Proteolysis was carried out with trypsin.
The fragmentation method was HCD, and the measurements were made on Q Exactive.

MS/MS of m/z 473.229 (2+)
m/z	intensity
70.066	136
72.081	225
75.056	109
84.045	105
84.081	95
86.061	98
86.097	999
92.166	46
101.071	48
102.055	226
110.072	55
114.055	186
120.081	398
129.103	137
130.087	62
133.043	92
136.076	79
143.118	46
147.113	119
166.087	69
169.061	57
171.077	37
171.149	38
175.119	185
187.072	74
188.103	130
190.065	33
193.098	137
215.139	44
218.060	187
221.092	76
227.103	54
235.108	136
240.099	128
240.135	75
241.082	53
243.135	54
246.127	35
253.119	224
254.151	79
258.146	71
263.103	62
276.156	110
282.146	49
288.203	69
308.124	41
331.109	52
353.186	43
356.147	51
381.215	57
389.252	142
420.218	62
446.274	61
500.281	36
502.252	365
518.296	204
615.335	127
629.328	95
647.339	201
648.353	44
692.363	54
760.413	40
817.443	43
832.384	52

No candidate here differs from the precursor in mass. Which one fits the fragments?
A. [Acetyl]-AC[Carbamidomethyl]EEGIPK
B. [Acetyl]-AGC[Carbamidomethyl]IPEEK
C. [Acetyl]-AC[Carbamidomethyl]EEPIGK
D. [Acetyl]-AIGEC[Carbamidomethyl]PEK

The peptide is [Acetyl]-AGC[Carbamidomethyl]IPEEK (B). In terms of matched b and y ions, the counts are 3 for A, 8 for B, 3 for C and 4 for D.

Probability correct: 90%
Ion assignments:
mz,ion
86.097,L/I immonium
502.252,y4
102.055,E immonium
114.055,b1
129.103,y1-18
70.066,P immonium
615.335,y5
147.113,y1
276.156,y2
84.045,E-18 immonium
86.061,a1
84.081,K-17 immonium
133.043,C(cam) immonium
258.146,y2-18
130.087,y1-17
832.384,y7
331.109,b3
356.147,int PEE
171.077,b2
Likely also present: EGLEETLR (2+, m/z 473.75): y1 175.119, b2 187.072, y2 288.203, y3 389.252, y4 518.296, y5 647.339, y7 817.443